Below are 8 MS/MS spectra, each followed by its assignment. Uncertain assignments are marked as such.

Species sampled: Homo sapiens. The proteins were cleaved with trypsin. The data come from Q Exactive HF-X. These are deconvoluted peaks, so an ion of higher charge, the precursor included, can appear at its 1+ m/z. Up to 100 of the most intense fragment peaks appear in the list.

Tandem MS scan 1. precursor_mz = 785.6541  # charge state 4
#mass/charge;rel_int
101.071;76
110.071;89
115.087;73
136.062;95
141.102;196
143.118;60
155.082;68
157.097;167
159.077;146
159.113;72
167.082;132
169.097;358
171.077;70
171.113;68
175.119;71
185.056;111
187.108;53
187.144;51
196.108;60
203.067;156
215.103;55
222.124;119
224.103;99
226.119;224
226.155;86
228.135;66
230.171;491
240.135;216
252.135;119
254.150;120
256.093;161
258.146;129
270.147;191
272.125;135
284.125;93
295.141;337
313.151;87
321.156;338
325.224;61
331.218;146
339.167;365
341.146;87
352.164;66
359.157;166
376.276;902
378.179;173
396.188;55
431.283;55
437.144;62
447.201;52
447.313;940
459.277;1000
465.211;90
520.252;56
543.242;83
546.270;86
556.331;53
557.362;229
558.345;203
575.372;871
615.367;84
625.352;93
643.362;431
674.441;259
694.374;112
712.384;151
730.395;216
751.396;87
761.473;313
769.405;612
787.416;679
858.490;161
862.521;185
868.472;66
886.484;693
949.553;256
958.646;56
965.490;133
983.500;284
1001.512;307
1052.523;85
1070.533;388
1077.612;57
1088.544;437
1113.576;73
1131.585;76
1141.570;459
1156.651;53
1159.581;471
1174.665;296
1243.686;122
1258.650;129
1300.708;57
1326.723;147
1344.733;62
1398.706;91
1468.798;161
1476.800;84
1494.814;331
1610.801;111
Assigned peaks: {"imm. Q": 101.071, "PA-CO internal": 141.102, "AV-CO internal": 143.118, "GV internal": 157.097, "SA internal": 159.077, "SV-CO internal": 159.113, "PA internal": 169.097, "AV internal": 171.113, "DS-H2O internal": 185.056, "SV internal": 187.108, "DS internal": 203.067, "VD internal": 215.103, "QP internal": 226.119, "VQ internal": 228.135, "tag ion": 230.171, "SAV-H2O internal": 240.135, "PAT-H2O internal": 252.135, "SAV internal": 258.146, "PAT internal": 270.147, "PSS internal": 272.125, "QPS-H2O internal": 295.141, "QPS internal": 313.151, "b1": 331.218, "SGVD internal": 359.157, "y1": 376.276, "a2": 431.283, "PATS(ph) internal": 437.144, "y2": 447.313, "b2": 459.277, "PSSGVD internal": 543.242, "b3": 556.331, "y3-H2O": 557.362, "y3-NH3": 558.345, "y3": 575.372, "a4": 615.367, "b4-H2O": 625.352, "b4": 643.362, "y4": 674.441, "b5-H2O": 712.384, "b5": 730.395, "y5": 761.473, "b6-H2O": 769.405, "b6": 787.416, "a7": 858.490, "y6": 862.521, "b7-H2O": 868.472, "b7": 886.484, "y7": 949.553, "b8-H2O": 983.500, "b8": 1001.512, "b9-H2O": 1070.533, "y8": 1077.612, "b9": 1088.544, "a10": 1131.585, "b10-H2O": 1141.570, "y9-H2O": 1156.651, "b10": 1159.581, "y9": 1174.665, "y10-H3PO4": 1243.686, "b11": 1258.650, "y11-H3PO4": 1344.733, "b13-H2O": 1398.706, "y13": 1610.801}
Sequence: (tmt)-TQPSSGVDSAVGTLPATS(ph)PQSTSVQAK(tmt) (good, 90%)
Mods: a TMT 6/10/11-plex tag on the N-terminus, phosphorylation on S18 and a TMT 6/10/11-plex tag on K27 | From protein: Treacle protein (TCOF1, Q13428)

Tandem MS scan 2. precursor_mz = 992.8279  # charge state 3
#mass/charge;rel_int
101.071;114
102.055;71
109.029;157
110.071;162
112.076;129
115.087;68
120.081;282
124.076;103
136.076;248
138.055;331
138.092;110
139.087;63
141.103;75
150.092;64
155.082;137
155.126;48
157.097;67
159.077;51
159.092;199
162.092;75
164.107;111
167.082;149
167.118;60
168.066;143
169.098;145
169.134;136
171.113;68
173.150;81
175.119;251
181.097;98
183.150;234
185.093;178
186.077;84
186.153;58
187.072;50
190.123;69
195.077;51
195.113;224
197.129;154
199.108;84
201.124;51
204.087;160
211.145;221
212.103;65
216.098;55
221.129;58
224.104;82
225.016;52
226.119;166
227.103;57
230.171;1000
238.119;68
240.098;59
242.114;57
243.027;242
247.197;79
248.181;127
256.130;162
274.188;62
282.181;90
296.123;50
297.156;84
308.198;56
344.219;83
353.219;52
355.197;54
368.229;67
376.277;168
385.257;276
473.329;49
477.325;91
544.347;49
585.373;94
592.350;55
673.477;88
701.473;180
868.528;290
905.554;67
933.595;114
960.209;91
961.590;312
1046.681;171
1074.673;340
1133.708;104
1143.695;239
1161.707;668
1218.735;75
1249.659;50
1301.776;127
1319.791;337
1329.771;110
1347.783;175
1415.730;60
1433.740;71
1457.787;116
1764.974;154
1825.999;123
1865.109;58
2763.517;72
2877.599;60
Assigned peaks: {"imm. E": 102.055, "imm. Y": 136.076, "imm. W": 159.092, "y1": 175.119, "tag ion": 230.171, "y3-NH3": 368.229, "y3": 385.257, "y5": 585.373, "a2": 673.477, "b2": 701.473, "y8": 868.528, "a4": 933.595, "b4": 961.590, "a5": 1046.681, "b5": 1074.673, "a6": 1133.708, "b6-H2O": 1143.695, "b6": 1161.707, "a7": 1319.791, "b7-H2O": 1329.771, "b7": 1347.783}
Sequence: (tmt)-NK(tmt)PYISWPSS(ph)GGS(ph)EPSVTVPLR (tentative, 40%); or (tmt)-NK(tmt)PYISWPS(ph)S(ph)GGSEPSVTVPLR (speculative, 25%); or (tmt)-NK(tmt)PYISWPS(ph)SGGS(ph)EPSVTVPLR (speculative, 20%)
Same sequence; the site is what is uncertain.
From protein: Serine/threonine-protein kinase MRCK beta (CDC42BPB, Q9Y5S2)

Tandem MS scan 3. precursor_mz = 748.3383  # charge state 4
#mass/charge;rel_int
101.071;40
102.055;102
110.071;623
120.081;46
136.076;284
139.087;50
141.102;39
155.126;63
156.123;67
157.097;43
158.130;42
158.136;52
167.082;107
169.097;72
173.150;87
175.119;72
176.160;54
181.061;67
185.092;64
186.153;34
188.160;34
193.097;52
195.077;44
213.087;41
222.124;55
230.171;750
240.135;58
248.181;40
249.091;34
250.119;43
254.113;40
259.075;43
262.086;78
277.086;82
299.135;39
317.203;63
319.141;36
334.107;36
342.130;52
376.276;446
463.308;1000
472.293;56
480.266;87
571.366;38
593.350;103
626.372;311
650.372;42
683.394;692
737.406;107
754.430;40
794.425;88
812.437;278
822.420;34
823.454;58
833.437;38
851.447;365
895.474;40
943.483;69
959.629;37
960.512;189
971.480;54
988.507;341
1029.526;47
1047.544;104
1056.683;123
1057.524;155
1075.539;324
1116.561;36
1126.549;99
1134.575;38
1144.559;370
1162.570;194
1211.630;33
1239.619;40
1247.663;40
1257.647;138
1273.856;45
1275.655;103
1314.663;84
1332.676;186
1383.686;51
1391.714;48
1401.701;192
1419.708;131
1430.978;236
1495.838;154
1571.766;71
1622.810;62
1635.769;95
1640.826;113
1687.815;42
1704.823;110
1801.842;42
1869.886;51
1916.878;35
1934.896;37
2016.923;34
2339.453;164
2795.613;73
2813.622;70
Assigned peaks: {"imm. E": 102.055, "imm. H": 110.071, "imm. Y": 136.076, "PS-CO internal": 157.097, "PS-H2O internal": 167.082, "PS internal": 185.092, "tag ion": 230.171, "M(ox)E-CO internal": 249.091, "M(ox)E-H2O internal": 259.075, "NM(ox) internal": 262.086, "M(ox)E internal": 277.086, "PSN internal": 299.135, "b1": 317.203, "M(ox)EG internal": 334.107, "y1": 376.276, "y2": 463.308, "b2": 480.266, "b3": 593.350, "y3": 626.372, "b4": 650.372, "y4": 683.394, "b5": 737.406, "y5-H2O": 794.425, "y5": 812.437, "a6": 823.454, "b6-H2O": 833.437, "b6": 851.447, "y6-CH4SO": 895.474, "a7": 960.512, "b7-NH3": 971.480, "b7": 988.507, "a8": 1047.544, "b8-H2O": 1057.524, "b8": 1075.539, "a9": 1134.575, "b9-H2O": 1144.559, "b9": 1162.570, "a10": 1247.663, "b10-H2O": 1257.647, "b10": 1275.655, "b11-H2O": 1314.663, "b11": 1332.676, "a12": 1391.714, "b12-H2O": 1401.701, "b12": 1419.708, "b14-H3PO4": 1635.769}
Sequence: (tmt)-SYIGSNHSSLGSM(ox)S(ph)PSNM(ox)EGYSK(tmt) (good, 90%); or (tmt)-SYIGSNHSSLGSM(ox)SPS(ph)NM(ox)EGYSK(tmt) (speculative, 10%)
Same sequence; the site is what is uncertain.
Mods: a TMT 6/10/11-plex tag on the N-terminus, oxidation on M13, phosphorylation on S14, oxidation on M18 and a TMT 6/10/11-plex tag on K23 | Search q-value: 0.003 | From protein: Coxsackievirus and adenovirus receptor (CXADR, P78310)

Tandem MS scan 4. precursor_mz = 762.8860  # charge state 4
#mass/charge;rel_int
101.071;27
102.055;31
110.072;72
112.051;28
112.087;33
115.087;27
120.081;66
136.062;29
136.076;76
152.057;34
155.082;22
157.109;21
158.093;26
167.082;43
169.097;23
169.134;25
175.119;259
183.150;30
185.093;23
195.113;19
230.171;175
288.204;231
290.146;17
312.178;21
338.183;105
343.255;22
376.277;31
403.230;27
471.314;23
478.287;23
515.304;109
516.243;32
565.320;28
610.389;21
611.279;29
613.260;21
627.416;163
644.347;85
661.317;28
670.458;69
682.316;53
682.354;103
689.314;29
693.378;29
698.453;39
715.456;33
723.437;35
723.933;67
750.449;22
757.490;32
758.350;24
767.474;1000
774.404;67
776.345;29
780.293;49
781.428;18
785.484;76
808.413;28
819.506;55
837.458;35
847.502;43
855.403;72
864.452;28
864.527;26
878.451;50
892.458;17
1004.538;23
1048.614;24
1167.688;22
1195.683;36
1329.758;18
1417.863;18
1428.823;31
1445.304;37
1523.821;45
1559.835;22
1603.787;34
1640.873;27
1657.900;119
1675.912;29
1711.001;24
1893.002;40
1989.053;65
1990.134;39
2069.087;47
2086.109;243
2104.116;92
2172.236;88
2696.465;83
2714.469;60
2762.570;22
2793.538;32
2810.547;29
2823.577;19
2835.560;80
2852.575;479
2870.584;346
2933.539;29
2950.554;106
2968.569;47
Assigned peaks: {"imm. Q": 101.071, "imm. R-NH3": 112.087, "imm. F": 120.081, "imm. Y": 136.076, "y1-H2O": 157.109, "y1-NH3": 158.093, "y1": 175.119, "tag ion": 230.171, "y2": 338.183, "b2": 478.287, "b3": 565.320, "y5": 611.279, "b4": 693.378, "b9 2+": 723.437, "y6": 758.350, "y7": 855.403, "b6": 878.451, "b9-NH3": 1428.823, "b12-H2O": 1711.001}
Sequence: (tmt)-FTSQQGPIK(tmt)PVSPNSS(ph)PFGTDYR (tentative, 50%); or (tmt)-FTSQQGPIK(tmt)PVS(ph)PNSSPFGTDYR (speculative, 25%); or (tmt)-FTSQQGPIK(tmt)PVSPNS(ph)SPFGTDYR (speculative, 10%)
Same sequence; the site is what is uncertain.
From protein: CTTNBP2 N-terminal-like protein (CTTNBP2NL, Q9P2B4)

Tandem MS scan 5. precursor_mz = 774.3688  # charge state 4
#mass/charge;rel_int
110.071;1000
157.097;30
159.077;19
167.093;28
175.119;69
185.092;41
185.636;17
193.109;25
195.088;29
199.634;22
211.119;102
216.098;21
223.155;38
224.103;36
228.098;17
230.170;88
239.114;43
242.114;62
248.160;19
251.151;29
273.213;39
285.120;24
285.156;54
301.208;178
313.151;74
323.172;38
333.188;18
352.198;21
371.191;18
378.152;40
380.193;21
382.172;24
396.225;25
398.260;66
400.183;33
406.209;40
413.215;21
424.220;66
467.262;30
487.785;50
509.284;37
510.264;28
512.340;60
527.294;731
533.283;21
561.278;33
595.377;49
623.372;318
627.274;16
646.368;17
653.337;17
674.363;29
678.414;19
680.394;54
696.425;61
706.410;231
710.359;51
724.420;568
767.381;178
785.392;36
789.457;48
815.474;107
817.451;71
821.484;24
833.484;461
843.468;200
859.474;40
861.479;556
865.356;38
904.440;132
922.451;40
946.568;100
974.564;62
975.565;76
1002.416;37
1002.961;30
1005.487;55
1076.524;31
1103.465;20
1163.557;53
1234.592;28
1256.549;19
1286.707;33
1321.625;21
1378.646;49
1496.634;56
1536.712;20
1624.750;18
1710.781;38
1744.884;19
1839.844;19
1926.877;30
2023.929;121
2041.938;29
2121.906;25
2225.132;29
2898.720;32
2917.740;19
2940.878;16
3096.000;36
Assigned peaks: {"imm. H": 110.071, "PS-CO internal": 157.097, "AS internal": 159.077, "HG-CO internal": 167.093, "y1": 175.119, "PS internal": 185.092, "HG internal": 195.088, "TH-CO internal": 211.119, "SGA internal": 216.098, "HL-CO internal": 223.155, "PSG-H2O internal": 224.103, "tag ion": 230.170, "TH internal": 239.114, "PSG internal": 242.114, "HL internal": 251.151, "a1": 273.213, "b1": 301.208, "PSGA internal": 313.151, "PPQ internal": 323.172, "y3": 333.188, "THL internal": 352.198, "b2": 398.260, "PSGAS internal": 400.183, "y4-NH3": 413.215, "PPQT internal": 424.220, "b7 2+": 487.785, "y5-H2O": 509.284, "y5-NH3": 510.264, "y5": 527.294, "PPQTH internal": 561.278, "a4": 595.377, "b4": 623.372, "y21 3+": 627.274, "y7-H3PO4": 653.337, "PPQTHL internal": 674.363, "a5": 696.425, "b5-H2O": 706.410, "y8-H3PO4": 710.359, "b5": 724.420, "y9-H3PO4": 767.381, "a6": 833.484, "b6-H2O": 843.468, "b6": 861.479, "y9": 865.356, "y10-H3PO4": 904.440, "a7": 946.568, "b7": 974.564, "b7 M+1": 975.565, "y10": 1002.416, "y11-H3PO4": 1005.487, "y12-H3PO4": 1076.524, "y11": 1103.465, "y13-H3PO4": 1163.557, "y14-H3PO4": 1234.592, "b11": 1286.707, "y15-H3PO4": 1321.625, "y16-H3PO4": 1378.646, "y18-H3PO4": 1536.712, "y20-H3PO4": 1710.781, "b17-H2O": 1744.884}
Sequence: (tmt)-APPQTHLPSGASSGTGSASATHGGGS(ph)PPGTR (firm, 99%)
Mods: a TMT 6/10/11-plex tag on the N-terminus and phosphorylation on S26 | From protein: Large proline-rich protein BAG6 (BAG6, P46379)

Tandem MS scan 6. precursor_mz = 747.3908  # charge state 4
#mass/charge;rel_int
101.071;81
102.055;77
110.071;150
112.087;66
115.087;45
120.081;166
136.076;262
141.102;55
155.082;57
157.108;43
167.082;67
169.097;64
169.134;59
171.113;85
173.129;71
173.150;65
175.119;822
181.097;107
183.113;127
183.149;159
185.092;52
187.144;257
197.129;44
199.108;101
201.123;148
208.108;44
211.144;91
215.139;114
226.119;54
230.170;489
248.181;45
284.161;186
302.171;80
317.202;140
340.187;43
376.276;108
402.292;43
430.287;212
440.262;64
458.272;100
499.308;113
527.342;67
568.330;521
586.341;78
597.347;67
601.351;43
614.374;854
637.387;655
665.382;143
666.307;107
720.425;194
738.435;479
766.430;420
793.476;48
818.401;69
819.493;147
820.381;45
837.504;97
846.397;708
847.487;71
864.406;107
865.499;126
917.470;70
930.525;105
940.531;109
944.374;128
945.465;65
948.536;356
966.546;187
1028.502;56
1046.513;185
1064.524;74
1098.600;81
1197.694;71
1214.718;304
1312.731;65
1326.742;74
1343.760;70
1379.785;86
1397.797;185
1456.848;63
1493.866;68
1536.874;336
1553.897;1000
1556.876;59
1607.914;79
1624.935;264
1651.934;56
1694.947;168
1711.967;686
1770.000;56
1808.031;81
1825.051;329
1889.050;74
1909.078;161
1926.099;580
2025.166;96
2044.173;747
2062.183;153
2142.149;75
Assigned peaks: {"imm. E": 102.055, "imm. R-NH3": 112.087, "AP-CO internal": 141.102, "y1-H2O": 157.108, "SP-H2O internal": 167.082, "AP internal": 169.097, "PV-CO internal": 169.134, "PT-CO internal": 171.113, "TV-CO internal": 173.129, "y1": 175.119, "PT-H2O internal": 181.097, "TV-H2O internal": 183.113, "PL-CO internal": 183.149, "SP internal": 185.092, "TL-CO internal": 187.144, "PV internal": 197.129, "PT internal": 199.108, "TV internal": 201.123, "PL internal": 211.144, "TL internal": 215.139, "tag ion": 230.170, "SPV internal": 284.161, "TVT internal": 302.171, "b1": 317.202, "PLE internal": 340.187, "a2": 402.292, "b2": 430.287, "SPVR internal": 440.262, "b3-H3PO4": 499.308, "y4": 527.342, "y5-NH3": 597.347, "GAK(tmt)D internal": 601.351, "y5": 614.374, "b4-H3PO4": 666.307, "y14-H2O 2+": 847.487, "b6-H3PO4": 864.406, "b6-H2O": 944.374, "b8-H3PO4": 1064.524, "y9-NH3": 1197.694, "y9": 1214.718, "y10-NH3": 1326.742, "y10": 1343.760, "y11": 1456.848, "y12-NH3": 1536.874, "y12": 1553.897, "y13-NH3": 1607.914, "y13": 1624.935, "y14-NH3": 1694.947, "y14": 1711.967, "y15-NH3": 1808.031, "y15": 1825.051, "y16-NH3": 1909.078, "y16": 1926.099, "y17": 2025.166}
Sequence: (tmt)-SLS(ph)S(ph)PTVTLSAPLEGAK(tmt)DSPVRR (fair, 80%); or (tmt)-SLSS(ph)PT(ph)VTLSAPLEGAK(tmt)DSPVRR (speculative, 10%); or (tmt)-SLS(ph)SPT(ph)VTLSAPLEGAK(tmt)DSPVRR (speculative, 5%)
Same sequence; the site is what is uncertain.
From protein: E3 ubiquitin-protein ligase NEDD4-like (NEDD4L, Q96PU5)

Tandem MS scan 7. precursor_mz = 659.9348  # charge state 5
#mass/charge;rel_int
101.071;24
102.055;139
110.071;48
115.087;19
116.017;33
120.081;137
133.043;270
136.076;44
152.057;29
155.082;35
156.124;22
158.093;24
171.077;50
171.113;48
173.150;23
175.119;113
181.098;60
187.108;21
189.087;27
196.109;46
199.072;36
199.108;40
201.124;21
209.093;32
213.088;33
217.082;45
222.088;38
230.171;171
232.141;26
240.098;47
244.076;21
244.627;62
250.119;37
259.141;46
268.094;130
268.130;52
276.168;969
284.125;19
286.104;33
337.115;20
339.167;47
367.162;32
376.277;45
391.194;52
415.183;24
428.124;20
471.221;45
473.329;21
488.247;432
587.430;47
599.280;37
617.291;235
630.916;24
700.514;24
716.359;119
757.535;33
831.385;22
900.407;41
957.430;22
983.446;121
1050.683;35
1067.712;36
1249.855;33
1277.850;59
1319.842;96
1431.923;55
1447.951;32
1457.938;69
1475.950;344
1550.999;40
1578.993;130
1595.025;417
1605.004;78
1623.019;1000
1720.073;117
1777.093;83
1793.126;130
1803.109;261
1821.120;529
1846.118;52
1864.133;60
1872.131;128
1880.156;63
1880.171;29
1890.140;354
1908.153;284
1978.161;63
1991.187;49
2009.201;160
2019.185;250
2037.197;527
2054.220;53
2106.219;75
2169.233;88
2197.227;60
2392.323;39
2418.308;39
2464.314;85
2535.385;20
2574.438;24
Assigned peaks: {"imm. E": 102.055, "imm. F": 120.081, "imm. C(cam)": 133.043, "GP internal": 155.082, "y1-NH3": 158.093, "TS-H2O internal": 171.077, "LG internal": 171.113, "y1": 175.119, "PT-H2O internal": 181.098, "TS internal": 189.087, "SE-H2O internal": 199.072, "PT internal": 199.108, "PD internal": 213.088, "SE internal": 217.082, "tag ion": 230.171, "y4 2+": 244.627, "y2-NH3": 259.141, "y2": 276.168, "y3": 391.194, "PTSE internal": 415.183, "y4-NH3": 471.221, "y4": 488.247, "b1": 587.430, "y5-H2O": 599.280, "y5": 617.291, "b8-NH3 2+": 630.916, "b2": 700.514, "y6": 716.359, "b3": 757.535, "y7": 831.385, "y8-H3PO4": 900.407, "b6-NH3": 1050.683, "b6": 1067.712, "a8": 1249.855, "b8": 1277.850, "a10": 1447.951, "b10-H2O": 1457.938, "b10": 1475.950, "a11": 1595.025, "b11-H2O": 1605.004, "b11": 1623.019, "b12": 1720.073, "a13": 1793.126, "b13-H2O": 1803.109, "b13": 1821.120, "a14": 1880.156, "b14-H2O": 1890.140, "b14": 1908.153, "a15": 2009.201, "b15-H2O": 2019.185, "b15": 2037.197, "a16": 2169.233, "b16": 2197.227}
Sequence: (tmt)-K(tmt)LGPGRPLPTFPTSEC(cam)TS(ph)DVEPDTR (good, 85%); or (tmt)-K(tmt)LGPGRPLPTFPTSEC(cam)T(ph)SDVEPDTR (speculative, 10%)
Same sequence; the site is what is uncertain.
Mods: a TMT 6/10/11-plex tag on the N-terminus, a TMT 6/10/11-plex tag on K1, carbamidomethylation on C16 and phosphorylation on S18 | From protein: ATP-dependent RNA helicase DDX54 (DDX54, Q8TDD1)

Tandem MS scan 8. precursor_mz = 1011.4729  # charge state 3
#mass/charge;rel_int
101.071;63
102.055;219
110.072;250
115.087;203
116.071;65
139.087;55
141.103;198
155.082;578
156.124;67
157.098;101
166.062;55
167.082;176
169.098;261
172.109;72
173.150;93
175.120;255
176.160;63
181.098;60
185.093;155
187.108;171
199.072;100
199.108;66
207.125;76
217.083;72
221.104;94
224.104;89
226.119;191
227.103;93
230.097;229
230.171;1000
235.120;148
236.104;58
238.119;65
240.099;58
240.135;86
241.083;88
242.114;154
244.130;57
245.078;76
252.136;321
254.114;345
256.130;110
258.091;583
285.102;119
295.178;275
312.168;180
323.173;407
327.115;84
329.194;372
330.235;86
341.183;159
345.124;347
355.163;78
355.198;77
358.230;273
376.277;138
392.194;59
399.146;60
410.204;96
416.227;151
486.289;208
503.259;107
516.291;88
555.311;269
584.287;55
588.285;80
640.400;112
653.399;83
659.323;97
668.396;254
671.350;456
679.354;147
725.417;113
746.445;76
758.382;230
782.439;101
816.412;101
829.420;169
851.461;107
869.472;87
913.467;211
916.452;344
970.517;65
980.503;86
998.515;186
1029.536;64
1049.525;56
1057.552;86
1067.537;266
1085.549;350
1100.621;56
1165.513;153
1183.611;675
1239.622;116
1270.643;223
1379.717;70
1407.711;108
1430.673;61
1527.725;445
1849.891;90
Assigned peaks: {"imm. Q": 101.071, "imm. E": 102.055, "y1": 175.120, "SPG-H2O internal": 224.104, "GPA internal": 226.119, "tag ion": 230.171, "ASP-H2O internal": 238.119, "SPG internal": 242.114, "y5 2+": 252.136, "ASP internal": 256.130, "y3-NH3": 312.168, "PGPA internal": 323.173, "PC(cam)S-H2O internal": 327.115, "y3": 329.194, "a1": 330.235, "PC(cam)S internal": 345.124, "SPGL internal": 355.198, "b1": 358.230, "y4": 416.227, "b2": 486.289, "y5": 503.259, "b3-H3PO4": 555.311, "b4-H3PO4": 668.396, "y7": 671.350, "b5-H3PO4": 725.417, "y8": 758.382, "b6-H3PO4": 782.439, "y9": 829.420, "b7-H3PO4": 869.472, "y10": 916.452, "b8-H3PO4": 998.515, "y11": 1029.536, "b9-H3PO4": 1085.549, "b9-H2O": 1165.513, "y13": 1183.611, "b11-H3PO4": 1239.622, "y14": 1270.643, "b13-H3PO4": 1407.711, "y15": 1430.673, "y16": 1527.725, "y20": 1849.891}
Sequence: (tmt)-QQS(ph)LGGSESPGPAPC(cam)SPGLSASPASSPGR (firm, 98%)
Mods: a TMT 6/10/11-plex tag on the N-terminus, phosphorylation on S3 and carbamidomethylation on C15 | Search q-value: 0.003 | From protein: FHF complex subunit HOOK-interacting protein 1B (FHIP1B, Q8N612)